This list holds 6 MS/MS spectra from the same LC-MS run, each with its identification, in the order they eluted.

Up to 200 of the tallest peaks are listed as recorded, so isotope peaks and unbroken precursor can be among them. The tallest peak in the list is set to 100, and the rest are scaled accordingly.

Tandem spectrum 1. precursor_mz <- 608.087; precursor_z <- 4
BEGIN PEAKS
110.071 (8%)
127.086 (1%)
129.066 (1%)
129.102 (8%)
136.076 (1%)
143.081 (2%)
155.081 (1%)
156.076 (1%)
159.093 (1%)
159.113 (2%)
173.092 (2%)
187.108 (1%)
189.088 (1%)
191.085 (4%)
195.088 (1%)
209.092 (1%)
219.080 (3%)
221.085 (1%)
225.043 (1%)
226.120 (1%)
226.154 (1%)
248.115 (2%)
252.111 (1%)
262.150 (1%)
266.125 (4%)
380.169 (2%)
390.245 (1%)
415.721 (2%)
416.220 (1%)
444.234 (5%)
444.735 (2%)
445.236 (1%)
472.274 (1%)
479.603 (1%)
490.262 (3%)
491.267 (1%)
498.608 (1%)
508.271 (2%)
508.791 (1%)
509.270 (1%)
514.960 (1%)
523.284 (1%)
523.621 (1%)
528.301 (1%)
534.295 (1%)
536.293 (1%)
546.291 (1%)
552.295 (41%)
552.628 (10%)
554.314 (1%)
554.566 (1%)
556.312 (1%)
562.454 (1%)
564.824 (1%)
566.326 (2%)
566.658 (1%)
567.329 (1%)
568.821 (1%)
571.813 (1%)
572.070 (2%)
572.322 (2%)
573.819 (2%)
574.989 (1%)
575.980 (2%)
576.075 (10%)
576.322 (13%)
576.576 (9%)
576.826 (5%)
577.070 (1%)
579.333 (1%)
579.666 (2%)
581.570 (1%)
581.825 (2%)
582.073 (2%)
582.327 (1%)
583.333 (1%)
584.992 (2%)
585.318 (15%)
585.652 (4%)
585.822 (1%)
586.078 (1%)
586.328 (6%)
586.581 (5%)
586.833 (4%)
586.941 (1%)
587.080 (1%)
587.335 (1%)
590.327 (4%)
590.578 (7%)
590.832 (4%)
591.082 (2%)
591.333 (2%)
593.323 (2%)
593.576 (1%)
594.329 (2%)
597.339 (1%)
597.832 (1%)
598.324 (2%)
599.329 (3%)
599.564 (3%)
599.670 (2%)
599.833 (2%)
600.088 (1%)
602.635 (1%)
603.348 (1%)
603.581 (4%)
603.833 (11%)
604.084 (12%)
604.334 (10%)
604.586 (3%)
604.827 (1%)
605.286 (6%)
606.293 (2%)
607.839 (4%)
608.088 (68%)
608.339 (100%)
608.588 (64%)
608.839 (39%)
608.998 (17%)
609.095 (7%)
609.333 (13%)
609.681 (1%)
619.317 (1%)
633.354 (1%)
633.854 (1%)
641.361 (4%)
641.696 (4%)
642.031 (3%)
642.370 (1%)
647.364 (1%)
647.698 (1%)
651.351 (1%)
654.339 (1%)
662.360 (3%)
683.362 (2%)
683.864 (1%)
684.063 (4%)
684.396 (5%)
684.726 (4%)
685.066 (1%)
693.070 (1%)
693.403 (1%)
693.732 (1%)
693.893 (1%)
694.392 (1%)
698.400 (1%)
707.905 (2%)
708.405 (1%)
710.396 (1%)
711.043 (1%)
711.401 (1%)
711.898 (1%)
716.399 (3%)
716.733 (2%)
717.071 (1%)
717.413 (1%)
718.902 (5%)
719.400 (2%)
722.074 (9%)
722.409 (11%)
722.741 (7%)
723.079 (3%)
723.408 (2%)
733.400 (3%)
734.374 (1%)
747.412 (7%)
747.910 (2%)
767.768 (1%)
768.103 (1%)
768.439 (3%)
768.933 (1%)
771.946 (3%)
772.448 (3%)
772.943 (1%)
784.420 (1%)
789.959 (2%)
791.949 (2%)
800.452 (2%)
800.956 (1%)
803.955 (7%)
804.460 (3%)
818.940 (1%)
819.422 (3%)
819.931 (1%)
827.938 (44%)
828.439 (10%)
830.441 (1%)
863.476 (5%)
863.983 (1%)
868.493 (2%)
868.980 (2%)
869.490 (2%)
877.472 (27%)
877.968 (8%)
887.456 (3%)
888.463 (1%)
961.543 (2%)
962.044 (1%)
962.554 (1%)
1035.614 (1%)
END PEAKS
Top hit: AGHNKWSKVRHIKGPKDVERS
Match probability: 99%
Fragment matches: y2 +RS (262.150); y4 +VE (490.262); y5 +D (605.286); y7 +PK (830.441); y7^2 (415.721); y8 +G (887.456); y8^2 (444.234); y10^2 +IK (564.824); y11^2 +H (633.354); y12^2 +R (711.401); y15^2 +SKV (868.493); y15^3 (579.333); y16^2 +W (961.543); y16^3 (641.361); y17^3 +K (684.063); y18^3 +N (722.074); y19^3 +H (767.768); y19^4 (576.075); y20^4 +G (590.327); b2 +AG (129.066); b3 +H (266.125); b4 +N (380.169); b5 +K (508.271); b11^2 (651.351); b12^2 +I (707.905); b12^3 (472.274); b13^2 +K (771.946); b13^3 (514.960); b14^2 +G (800.452); b15^3 +P (566.326); b17^3 +KD (647.364); y10-NH3^2 (556.312); b3-H2O (248.115); b10-H2O^2 (573.819); b14-NH3^2 (791.949); prec-H2O^4 (603.581); prec-NH3^4 (603.833); prec^4 (608.088); Imm-H (110.071); Imm-W (159.093); y7^2 13C (416.220); y8^2 13C (444.735); y8^2 13C2 (445.236); y4 13C (491.267); b5 13C (509.270); b15^3 13C (566.658); y19^4 13C (576.322); y19^4 13C2 (576.576); y19^4 13C3 (576.826); y15^3 13C (579.666); y20^4 13C (590.578); y20^4 13C2 (590.832); y20^4 13C3 (591.082); prec-NH3^4 13C (604.084); prec-NH3^4 13C2 (604.334); prec-NH3^4 13C3 (604.586); y5 13C (606.293); prec^4 13C (608.339); prec^4 13C2 (608.588); prec^4 13C3 (608.839); y11^2 13C (633.854); y16^3 13C (641.696); y16^3 13C2 (642.031); y16^3 13C3 (642.370); b17^3 13C (647.698); y17^3 13C (684.396); y17^3 13C2 (684.726); y17^3 13C3 (685.066); b12^2 13C (708.405); y12^2 13C (711.898); y18^3 13C (722.409); y18^3 13C2 (722.741); y18^3 13C3 (723.079); y19^3 13C (768.103); b13^2 13C (772.448); b14^2 13C (800.956); y8 13C (888.463); y16^2 13C (962.044); y16^2 13C2 (962.554)

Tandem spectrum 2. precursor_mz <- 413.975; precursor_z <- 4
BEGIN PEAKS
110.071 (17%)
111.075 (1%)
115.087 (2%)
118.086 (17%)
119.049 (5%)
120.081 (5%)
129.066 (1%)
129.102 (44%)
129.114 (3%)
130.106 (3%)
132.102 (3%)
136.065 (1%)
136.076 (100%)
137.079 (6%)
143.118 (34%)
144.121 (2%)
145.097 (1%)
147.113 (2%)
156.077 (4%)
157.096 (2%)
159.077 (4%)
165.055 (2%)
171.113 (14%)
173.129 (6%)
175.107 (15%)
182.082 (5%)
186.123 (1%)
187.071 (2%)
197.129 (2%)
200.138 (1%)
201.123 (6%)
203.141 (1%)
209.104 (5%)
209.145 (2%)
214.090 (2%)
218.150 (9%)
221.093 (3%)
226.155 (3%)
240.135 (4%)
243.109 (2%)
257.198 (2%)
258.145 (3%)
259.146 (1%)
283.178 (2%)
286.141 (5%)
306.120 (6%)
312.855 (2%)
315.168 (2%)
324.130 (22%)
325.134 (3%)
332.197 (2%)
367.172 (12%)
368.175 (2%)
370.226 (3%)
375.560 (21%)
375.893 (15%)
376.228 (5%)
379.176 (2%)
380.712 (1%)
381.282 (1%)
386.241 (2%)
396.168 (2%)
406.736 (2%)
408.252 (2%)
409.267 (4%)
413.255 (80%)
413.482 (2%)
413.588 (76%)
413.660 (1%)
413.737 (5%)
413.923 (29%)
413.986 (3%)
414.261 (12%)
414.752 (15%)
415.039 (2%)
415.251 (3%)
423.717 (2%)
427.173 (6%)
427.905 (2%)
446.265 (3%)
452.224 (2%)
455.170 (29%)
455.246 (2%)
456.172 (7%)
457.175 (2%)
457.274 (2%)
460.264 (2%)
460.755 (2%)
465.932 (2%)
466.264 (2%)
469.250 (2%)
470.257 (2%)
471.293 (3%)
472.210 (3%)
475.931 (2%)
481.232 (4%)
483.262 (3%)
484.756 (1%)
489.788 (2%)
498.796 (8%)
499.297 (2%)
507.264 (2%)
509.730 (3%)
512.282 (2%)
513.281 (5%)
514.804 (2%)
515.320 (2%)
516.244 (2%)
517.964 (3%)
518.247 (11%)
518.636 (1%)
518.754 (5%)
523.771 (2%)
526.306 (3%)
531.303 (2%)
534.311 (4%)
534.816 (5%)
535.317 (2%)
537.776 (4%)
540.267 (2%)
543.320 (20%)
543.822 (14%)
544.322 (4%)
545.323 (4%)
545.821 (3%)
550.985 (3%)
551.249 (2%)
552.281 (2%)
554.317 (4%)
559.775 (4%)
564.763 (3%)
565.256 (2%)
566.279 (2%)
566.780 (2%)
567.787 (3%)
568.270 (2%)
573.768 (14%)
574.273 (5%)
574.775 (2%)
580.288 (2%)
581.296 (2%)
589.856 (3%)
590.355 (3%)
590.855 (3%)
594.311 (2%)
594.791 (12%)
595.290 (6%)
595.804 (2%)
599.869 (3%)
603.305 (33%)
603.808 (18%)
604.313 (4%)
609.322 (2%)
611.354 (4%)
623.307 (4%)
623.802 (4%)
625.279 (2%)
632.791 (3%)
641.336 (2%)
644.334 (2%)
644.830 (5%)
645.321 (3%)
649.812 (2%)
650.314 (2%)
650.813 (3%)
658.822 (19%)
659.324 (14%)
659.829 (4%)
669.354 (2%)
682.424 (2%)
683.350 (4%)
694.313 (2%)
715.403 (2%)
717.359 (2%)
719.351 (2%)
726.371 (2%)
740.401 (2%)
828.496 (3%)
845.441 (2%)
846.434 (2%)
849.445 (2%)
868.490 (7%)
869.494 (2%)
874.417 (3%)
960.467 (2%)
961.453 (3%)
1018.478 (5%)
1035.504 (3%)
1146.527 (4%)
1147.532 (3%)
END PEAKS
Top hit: HADMLGSLGPKEAKKA
Match probability: 99%
Fragment matches: y2 +KA (218.150); y4^2 +AK (209.145); y7^2 +PKE (386.241); y8 +G (828.496); y9^2 +L (471.293); y10^2 +S (514.804); y11^2 +G (543.320); b2 +HA (209.104); b3 +D (324.130); b4 +M (455.170); b6 +LG (625.279); y2-H2O (200.138); y2-NH3 (201.123); y11-H2O^2 (534.311); b3-H2O (306.120); b10-H2O (961.453); b10-H2O^2 (481.232); b13-H2O^2 (645.321); a4 (427.173); LGS-H2O internal (240.135); LGS internal (258.145); GPK internal (283.178); GSLG internal (315.168); KEAK internal (457.274); PKEAKK internal (682.424); Imm-H (110.071); Imm-H 13C (111.075); b3 13C (325.134); b4 13C (456.172); b4 13C2 (457.175); y11-H2O^2 13C (534.816); y11-H2O^2 13C2 (535.317); y11^2 13C (543.822); y11^2 13C2 (544.322)

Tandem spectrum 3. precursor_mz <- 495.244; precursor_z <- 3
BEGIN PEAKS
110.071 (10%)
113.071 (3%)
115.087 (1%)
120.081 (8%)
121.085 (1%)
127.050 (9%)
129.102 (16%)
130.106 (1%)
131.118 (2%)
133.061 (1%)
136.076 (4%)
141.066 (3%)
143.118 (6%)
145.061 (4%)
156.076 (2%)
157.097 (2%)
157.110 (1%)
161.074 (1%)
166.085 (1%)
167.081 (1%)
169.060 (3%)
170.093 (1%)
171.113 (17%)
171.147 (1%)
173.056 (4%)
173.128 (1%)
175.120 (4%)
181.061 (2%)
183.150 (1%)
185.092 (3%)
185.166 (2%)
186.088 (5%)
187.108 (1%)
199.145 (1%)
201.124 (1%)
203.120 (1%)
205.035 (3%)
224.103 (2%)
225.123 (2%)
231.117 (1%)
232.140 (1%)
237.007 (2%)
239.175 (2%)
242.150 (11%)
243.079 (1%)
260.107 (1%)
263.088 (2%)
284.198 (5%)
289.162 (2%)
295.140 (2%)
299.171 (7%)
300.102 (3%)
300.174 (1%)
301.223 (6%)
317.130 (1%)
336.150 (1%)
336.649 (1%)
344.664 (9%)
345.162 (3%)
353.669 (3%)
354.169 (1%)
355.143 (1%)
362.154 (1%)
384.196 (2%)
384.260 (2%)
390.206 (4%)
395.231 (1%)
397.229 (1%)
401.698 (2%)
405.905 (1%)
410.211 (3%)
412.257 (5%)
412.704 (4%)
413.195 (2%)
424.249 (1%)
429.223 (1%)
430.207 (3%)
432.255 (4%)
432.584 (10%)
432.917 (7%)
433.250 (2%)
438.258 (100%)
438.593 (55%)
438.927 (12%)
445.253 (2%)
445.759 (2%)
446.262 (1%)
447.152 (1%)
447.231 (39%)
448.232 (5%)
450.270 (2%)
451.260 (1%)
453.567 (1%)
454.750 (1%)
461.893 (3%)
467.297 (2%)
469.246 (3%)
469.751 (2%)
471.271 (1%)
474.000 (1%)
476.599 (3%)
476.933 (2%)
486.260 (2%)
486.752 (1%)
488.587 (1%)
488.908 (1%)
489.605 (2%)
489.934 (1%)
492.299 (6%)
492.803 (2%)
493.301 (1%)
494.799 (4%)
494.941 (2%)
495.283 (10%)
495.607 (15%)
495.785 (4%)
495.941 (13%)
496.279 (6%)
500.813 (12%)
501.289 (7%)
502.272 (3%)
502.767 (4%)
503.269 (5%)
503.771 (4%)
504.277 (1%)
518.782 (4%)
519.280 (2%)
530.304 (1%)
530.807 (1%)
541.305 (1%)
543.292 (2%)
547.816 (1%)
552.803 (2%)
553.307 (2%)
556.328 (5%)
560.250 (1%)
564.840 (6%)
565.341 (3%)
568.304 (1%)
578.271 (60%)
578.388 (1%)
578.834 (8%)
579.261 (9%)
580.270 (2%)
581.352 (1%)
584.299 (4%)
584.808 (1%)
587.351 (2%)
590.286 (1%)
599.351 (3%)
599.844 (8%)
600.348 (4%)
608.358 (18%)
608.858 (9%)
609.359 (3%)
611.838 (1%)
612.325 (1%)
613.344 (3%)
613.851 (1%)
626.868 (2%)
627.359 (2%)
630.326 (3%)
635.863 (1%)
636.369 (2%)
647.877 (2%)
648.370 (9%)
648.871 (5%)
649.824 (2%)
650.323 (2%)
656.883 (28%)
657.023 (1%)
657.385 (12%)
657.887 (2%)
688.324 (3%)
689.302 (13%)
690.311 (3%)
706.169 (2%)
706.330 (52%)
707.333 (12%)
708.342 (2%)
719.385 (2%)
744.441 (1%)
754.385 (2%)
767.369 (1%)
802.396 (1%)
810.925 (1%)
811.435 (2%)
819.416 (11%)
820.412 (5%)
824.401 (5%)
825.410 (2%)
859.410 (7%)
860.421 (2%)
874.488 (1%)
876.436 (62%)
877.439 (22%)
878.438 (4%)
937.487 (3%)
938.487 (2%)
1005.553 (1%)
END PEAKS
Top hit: ANMMVLGHEPRQT
Match probability: 90%
Fragment matches: y5 (630.326); y6^2 +H (384.196); y7 +G (824.401); y7^2 (412.704); y8 +L (937.487); y8^2 (469.246); y9^2 +V (518.782); y10^2 +M (584.299); y11^2 +M (649.824); b2 +AN (186.088); b3 +M (317.130); b2-NH3 (169.060); b3-NH3 (300.102); Imm-H (110.071); y8^2 13C (469.751); y9^2 13C (519.280); y11^2 13C (650.323); y7 13C (825.410); y8 13C (938.487)
Likely co-fragmented peptide: IGLQMGTNR [z=2] - b2 (171.113); y1 (175.120); b3 (284.198); y2 (289.162); b4 (412.257); y4 (447.231); y5 (578.271); y6 (706.330); y7 (819.416); y8 (876.436)

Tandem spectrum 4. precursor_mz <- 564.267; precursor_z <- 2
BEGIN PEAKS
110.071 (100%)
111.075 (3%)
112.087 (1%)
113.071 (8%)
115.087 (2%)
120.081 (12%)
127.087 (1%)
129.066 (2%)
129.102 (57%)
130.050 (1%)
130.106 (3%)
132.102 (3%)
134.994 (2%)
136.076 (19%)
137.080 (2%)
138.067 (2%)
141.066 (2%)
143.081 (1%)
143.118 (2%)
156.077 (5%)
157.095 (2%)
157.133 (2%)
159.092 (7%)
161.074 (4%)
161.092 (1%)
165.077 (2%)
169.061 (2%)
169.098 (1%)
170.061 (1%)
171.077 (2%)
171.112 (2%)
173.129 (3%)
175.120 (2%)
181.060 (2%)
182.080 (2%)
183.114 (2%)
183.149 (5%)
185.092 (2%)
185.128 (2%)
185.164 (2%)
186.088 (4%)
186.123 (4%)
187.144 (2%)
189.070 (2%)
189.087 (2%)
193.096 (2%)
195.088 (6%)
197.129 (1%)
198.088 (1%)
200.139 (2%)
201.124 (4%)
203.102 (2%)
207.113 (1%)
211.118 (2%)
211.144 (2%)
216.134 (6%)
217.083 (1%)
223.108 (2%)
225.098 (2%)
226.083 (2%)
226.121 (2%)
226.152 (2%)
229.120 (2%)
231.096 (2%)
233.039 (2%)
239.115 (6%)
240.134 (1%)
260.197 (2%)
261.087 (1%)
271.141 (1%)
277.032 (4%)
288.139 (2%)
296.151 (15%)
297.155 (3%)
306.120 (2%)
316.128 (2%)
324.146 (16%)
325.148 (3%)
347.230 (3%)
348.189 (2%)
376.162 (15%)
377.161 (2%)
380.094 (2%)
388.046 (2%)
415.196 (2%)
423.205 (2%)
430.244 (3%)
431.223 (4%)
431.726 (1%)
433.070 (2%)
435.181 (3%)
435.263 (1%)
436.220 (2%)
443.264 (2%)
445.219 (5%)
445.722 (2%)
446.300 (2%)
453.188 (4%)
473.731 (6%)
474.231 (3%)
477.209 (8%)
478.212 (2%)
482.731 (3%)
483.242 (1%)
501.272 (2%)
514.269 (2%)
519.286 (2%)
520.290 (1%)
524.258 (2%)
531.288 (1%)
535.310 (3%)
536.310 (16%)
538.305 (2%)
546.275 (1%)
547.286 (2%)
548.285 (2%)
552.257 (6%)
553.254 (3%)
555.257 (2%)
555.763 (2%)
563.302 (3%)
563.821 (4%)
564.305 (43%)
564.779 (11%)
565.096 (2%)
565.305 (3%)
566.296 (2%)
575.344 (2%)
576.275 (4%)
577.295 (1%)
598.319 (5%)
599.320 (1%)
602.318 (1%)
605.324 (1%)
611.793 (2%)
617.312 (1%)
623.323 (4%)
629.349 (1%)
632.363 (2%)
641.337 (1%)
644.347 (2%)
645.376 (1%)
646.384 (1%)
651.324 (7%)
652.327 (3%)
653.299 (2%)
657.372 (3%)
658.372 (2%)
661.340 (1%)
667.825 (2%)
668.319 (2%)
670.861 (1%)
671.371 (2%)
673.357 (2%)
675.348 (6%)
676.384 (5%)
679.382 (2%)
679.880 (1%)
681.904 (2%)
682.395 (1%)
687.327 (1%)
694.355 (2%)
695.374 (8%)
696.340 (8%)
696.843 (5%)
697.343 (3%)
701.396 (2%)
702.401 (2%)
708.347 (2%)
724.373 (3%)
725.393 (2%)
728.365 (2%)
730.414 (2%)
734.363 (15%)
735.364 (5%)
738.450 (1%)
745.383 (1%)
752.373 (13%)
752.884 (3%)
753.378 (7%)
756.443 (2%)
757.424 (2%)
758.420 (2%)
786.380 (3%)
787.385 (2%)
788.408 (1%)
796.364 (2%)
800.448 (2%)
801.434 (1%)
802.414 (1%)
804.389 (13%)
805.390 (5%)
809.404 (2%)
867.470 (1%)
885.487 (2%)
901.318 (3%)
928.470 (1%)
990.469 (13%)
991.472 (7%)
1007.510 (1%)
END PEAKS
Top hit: HWEVVTHGY
Match probability: 99%
Fragment matches: y1 +Y (182.080); y3 +HG (376.162); y4 +T (477.209); y5 +V (576.275); y6 +V (675.348); y7 +E (804.389); y8 +W (990.469); b2 +HW (324.146); b3 +E (453.188); b4 +V (552.257); b5 +V (651.324); b6 +T (752.373); b7^2 +H (445.219); b8^2 +G (473.731); y7-H2O (786.380); b3-H2O (435.181); b6-H2O (734.363); a2 (296.151); a6 (724.373); prec-H2O^2 (555.257); VT-CO internal (173.129); VT-H2O internal (183.114); HG internal (195.088); VT internal (201.124); TH-CO internal (211.118); EV internal (229.120); TH internal (239.115); WE internal (316.128); WEV internal (415.196); WEVV internal (514.269); Imm-H (110.071); Imm-Y (136.076); Imm-W (159.092); Imm-H 13C (111.075); Imm-Y 13C (137.080); a2 13C (297.155); b2 13C (325.148); y3 13C (377.161); b7^2 13C (445.722); b8^2 13C (474.231); y4 13C (478.212); prec-H2O^2 13C (555.763); b5 13C (652.327); b6-H2O 13C (735.364); b6 13C (753.378); y7-H2O 13C (787.385); y7 13C (805.390); y8 13C (991.472)

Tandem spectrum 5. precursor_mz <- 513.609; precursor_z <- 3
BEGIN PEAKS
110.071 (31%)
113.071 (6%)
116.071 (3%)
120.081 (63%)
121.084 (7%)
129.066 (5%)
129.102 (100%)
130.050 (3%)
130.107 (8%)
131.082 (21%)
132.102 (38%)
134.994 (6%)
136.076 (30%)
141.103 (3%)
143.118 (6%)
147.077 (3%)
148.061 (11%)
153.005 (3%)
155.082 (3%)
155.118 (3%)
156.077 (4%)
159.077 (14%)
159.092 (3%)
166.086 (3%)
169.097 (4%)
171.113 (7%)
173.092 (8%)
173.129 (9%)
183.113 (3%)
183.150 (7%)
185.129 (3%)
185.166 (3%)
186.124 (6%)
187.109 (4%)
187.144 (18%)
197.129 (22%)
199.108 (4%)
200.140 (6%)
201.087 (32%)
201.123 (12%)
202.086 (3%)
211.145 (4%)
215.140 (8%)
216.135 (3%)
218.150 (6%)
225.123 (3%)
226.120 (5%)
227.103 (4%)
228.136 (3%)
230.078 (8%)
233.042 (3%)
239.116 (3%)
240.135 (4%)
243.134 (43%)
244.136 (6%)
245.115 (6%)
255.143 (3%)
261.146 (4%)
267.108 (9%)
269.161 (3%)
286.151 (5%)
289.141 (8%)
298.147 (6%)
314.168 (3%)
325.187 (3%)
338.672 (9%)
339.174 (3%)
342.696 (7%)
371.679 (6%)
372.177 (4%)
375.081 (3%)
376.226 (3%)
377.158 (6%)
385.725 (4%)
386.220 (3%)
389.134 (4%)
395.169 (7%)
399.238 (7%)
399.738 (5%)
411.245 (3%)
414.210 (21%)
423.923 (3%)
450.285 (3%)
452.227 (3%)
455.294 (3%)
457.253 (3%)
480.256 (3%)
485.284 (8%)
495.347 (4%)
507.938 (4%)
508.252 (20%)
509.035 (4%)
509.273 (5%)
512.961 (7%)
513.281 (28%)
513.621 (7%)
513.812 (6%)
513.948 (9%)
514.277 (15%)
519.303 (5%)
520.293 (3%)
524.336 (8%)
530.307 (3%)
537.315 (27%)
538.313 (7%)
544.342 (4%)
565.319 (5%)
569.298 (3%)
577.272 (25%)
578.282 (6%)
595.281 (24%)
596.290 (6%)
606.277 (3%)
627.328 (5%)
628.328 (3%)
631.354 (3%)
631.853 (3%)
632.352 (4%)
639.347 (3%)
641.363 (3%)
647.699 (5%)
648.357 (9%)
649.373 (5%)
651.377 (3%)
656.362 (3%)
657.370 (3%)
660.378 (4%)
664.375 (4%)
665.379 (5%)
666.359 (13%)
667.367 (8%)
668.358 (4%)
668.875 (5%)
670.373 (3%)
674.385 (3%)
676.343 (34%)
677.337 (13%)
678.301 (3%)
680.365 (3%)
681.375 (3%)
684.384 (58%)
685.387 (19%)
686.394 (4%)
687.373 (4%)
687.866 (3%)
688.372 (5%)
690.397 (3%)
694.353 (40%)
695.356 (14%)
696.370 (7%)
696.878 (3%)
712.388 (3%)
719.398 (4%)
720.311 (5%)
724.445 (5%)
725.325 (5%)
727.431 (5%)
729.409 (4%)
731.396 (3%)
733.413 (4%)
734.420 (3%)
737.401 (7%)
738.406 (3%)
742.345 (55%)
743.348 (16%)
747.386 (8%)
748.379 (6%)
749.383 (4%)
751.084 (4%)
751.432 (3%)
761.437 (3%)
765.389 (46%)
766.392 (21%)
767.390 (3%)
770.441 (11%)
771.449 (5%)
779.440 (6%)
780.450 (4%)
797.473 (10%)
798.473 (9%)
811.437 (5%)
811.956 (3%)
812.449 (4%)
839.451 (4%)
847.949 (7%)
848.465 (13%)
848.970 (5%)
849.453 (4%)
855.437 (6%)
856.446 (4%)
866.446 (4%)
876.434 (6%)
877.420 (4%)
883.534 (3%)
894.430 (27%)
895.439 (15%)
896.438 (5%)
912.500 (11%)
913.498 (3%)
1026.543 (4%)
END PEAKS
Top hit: REQVNDLFSRKF
Match probability: 99%
Fragment matches: y1 +F (166.086); y3 +RK (450.285); y4 +S (537.315); y4^2 (269.161); y5 +F (684.384); y5^2 (342.696); y6 +L (797.473); y6^2 (399.238); y7 +D (912.500); y8 +N (1026.543); b2 +RE (286.151); b3 +Q (414.210); b5 +VN (627.328); b5^2 (314.168); b6 +D (742.345); b6^2 (371.679); b7 +L (855.437); b11^2 (687.373); y4-H2O (519.303); y4-NH3 (520.293); b6-NH3 (725.325); a3 (386.220); prec-NH3^3 (507.938); Imm-F (120.081); Imm-F 13C (121.084); b6^2 13C (372.177); y6^2 13C (399.738); y4 13C (538.313); b5 13C (628.328); y5 13C (685.387); y5 13C2 (686.394); b6 13C (743.348); y6 13C (798.473); b7 13C (856.446); y7 13C (913.498)

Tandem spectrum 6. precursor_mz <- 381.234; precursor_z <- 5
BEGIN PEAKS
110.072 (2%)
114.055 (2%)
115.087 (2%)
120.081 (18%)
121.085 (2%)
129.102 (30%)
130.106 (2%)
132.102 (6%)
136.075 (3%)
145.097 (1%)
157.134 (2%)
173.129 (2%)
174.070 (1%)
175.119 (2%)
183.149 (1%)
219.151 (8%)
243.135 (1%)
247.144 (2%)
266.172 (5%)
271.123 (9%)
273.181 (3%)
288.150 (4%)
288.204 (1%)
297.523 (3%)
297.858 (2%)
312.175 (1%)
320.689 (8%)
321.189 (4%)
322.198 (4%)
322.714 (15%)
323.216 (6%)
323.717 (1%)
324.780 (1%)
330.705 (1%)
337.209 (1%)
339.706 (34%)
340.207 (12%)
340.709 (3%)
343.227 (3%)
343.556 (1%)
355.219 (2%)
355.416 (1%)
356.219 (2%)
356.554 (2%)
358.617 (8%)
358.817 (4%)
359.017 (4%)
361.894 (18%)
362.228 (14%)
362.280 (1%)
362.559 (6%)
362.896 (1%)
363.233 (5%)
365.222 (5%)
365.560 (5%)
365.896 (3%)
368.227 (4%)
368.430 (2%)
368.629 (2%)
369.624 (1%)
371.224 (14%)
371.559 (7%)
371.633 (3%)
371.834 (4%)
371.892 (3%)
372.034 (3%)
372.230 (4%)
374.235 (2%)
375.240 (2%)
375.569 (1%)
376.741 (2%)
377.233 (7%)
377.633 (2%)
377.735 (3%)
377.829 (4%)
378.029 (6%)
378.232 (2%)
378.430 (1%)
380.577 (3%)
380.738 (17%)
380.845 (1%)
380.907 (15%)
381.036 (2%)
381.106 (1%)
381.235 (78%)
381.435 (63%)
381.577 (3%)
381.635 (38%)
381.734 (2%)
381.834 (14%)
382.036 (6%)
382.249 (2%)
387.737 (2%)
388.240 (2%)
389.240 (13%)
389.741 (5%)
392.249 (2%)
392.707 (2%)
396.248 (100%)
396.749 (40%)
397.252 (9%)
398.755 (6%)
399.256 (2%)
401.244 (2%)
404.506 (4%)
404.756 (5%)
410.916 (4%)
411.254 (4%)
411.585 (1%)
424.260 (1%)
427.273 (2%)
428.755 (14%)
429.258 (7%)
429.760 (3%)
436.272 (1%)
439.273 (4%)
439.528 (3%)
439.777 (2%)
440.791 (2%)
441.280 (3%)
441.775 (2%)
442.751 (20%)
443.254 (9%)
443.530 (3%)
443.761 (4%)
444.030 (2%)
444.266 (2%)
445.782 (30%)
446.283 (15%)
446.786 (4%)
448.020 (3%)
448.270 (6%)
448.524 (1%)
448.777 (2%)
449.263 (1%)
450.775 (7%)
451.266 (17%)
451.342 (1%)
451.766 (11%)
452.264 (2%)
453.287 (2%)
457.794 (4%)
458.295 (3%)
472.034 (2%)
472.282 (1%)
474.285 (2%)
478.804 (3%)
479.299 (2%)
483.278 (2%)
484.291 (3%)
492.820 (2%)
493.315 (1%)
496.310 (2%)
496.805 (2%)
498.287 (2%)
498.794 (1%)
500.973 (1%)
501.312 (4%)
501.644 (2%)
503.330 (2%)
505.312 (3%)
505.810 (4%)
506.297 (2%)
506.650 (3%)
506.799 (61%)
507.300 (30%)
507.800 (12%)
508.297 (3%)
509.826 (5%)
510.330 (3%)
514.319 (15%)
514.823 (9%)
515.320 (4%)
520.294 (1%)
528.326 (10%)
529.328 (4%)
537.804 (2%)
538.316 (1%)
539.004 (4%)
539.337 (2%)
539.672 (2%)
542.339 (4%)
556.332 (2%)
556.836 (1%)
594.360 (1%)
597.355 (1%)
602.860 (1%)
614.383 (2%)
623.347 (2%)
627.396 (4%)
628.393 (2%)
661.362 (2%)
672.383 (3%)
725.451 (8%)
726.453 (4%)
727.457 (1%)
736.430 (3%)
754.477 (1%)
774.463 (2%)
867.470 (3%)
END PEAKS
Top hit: MRPVRLMKVFVTRRI
Match probability: 99%
Fragment matches: y1 +I (132.102); y2 +R (288.204); y4^2 +TR (273.181); y5^2 +V (322.714); y6^2 +F (396.248); y7^2 +V (445.782); y7^3 (297.523); y8^2 +K (509.826); y12^3 (506.650); y13^3 +P (539.004); b2 +MR (288.150); b5^2 +PVR (320.689); b6^2 +L (377.233); b7^2 +M (442.751); b8^2 +K (506.799); b9^2 +V (556.332); b9^3 (371.224); y3-NH3 (427.273); y4-NH3 (528.326); y5-NH3 (627.396); y6-NH3 (774.463); y6-NH3^2 (387.737); y8-NH3^2 (501.312); b2-NH3 (271.123); b5-NH3 (623.347); b5-NH3^2 (312.175); b6-NH3 (736.430); b6-H2O^2 (368.227); b7-NH3 (867.470); b8-NH3^2 (498.287); prec-H2O^5 (377.633); prec-NH3^5 (377.829); prec^5 (381.235); VF-CO internal (219.151); VF internal (247.144); KVF internal (375.240); RLMK internal (529.328); PVRLM internal (597.355); PVRLMK internal (725.451); Imm-F (120.081); Imm-F 13C (121.085); y7^3 13C (297.858); b5^2 13C (321.189); y5^2 13C (323.216); y5^2 13C2 (323.717); b9^3 13C (371.559); b9^3 13C2 (371.892); b9^3 13C3 (372.230); b6^2 13C (377.735); prec-NH3^5 13C (378.029); prec-NH3^5 13C2 (378.232); prec-NH3^5 13C3 (378.430); prec^5 13C (381.435); prec^5 13C2 (381.635); prec^5 13C3 (381.834); y6-NH3^2 13C (388.240); y6^2 13C (396.749); y6^2 13C2 (397.252); b7^2 13C (443.254); y7^2 13C (446.283); y7^2 13C2 (446.786); b8^2 13C (507.300); b8^2 13C2 (507.800); b8^2 13C3 (508.297); y8^2 13C (510.330); y13^3 13C (539.337); y13^3 13C2 (539.672); b9^2 13C (556.836); PVRLMK internal 13C (726.453); PVRLMK internal 13C2 (727.457)

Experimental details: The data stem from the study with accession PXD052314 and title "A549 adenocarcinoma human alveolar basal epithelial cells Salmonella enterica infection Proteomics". Species listed for the study: Escherichia coli and Homo sapiens. Recorded for this sample: strain: A549; material: cells. Enzyme field: none; sample not digested. Fragmentation by HCD; spectra measured on Orbitrap Exploris 480.